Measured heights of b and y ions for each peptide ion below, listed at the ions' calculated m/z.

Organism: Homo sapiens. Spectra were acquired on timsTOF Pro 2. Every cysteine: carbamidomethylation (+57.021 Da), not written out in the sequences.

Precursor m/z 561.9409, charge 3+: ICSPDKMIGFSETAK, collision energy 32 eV
274.122=53 b2,
319.198=76 y3,
416.688=49 b7^2+,
473.230=88 b8^2+,
535.272=50 y5,
556.294=80 y10^2+,
573.234=44 b5,
662.334=70 y12^2+,
682.341=57 y6,
683.312=36 b12^2+,
701.329=35 b6,
705.850=43 y13^2+,
739.362=71 y7,
785.866=63 y14^2+,
832.369=44 b7,
852.446=100 y8,
983.487=53 y9,
1002.475=58 b9,
1226.609=36 y11,
1323.661=45 y12,
1537.703=6 b14

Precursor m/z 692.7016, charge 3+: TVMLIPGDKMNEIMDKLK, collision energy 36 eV
332.164=84 b3,
445.248=42 b4,
558.332=46 b5,
625.336=31 y10^2+,
634.359=44 y5,
747.443=33 y6,
759.886=100 y13^2+,
816.428=81 y14^2+,
872.970=31 y15^2+,
876.486=50 y7,
938.491=47 y16^2+,
990.529=29 y8,
1121.569=63 y9

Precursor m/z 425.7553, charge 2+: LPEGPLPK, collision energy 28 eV
244.166=100 y2,
357.250=54 y3,
397.208=50 b4,
454.302=37 y4,
494.261=80 b5,
511.324=52 y5,
607.345=66 b6,
640.366=85 y6,
737.419=52 y7

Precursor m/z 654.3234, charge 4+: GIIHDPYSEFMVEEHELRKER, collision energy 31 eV
484.275=45 y7^2+,
645.795=100 b11^2+,
662.852=60 y10^2+,
728.372=34 y11^2+,
796.399=39 b7,
801.906=59 y12^2+,
866.428=59 y13^2+,
883.431=6 b8,
909.944=41 y14^2+,
1012.473=24 b9,
1040.002=43 y16^2+,
1159.542=14 b10,
1290.582=48 b11

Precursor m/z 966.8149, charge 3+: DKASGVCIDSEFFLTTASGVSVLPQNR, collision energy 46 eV
244.129=38 b2,
514.273=49 y4,
558.288=31 b6,
581.756=29 b11^2+,
614.836=32 y12^2+,
627.357=33 y5,
655.290=14 b12^2+,
718.319=31 b7,
726.426=36 y6,
728.824=32 b13^2+,
785.366=39 b14^2+,
813.458=100 y7,
831.403=10 b8,
835.890=32 b15^2+,
912.526=42 y8,
946.430=28 b9,
969.548=28 y9,
1033.462=16 b10,
1034.521=21 y19^2+,
1056.580=61 y10,
1087.010=18 b21^2+,
1127.617=19 y11,
1162.505=20 b11,
1220.612=28 y22^2+,
1228.664=34 y12,
1309.573=8 b12,
1329.712=5 y13,
1456.641=14 b13,
1569.725=21 b14

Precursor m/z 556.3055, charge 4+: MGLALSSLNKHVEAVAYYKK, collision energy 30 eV
275.208=46 y2,
336.689=60 y5^2+,
373.190=57 b4,
438.271=60 y3,
486.274=55 b5,
601.334=59 y4,
604.327=60 y10^2+,
626.348=63 b12^2+,
668.375=68 y11^2+,
672.372=47 y5,
690.869=55 b13^2+,
725.396=66 y12^2+,
726.387=47 b14^2+,
771.440=39 y6,
775.922=100 b15^2+,
811.440=47 b16^2+,
825.454=68 y14^2+,
842.477=55 y7,
868.970=34 y15^2+,
925.512=37 y16^2+,
961.031=63 y17^2+,
971.520=71 y8,
1070.588=31 y9,
1207.647=18 y10,
1380.730=8 b13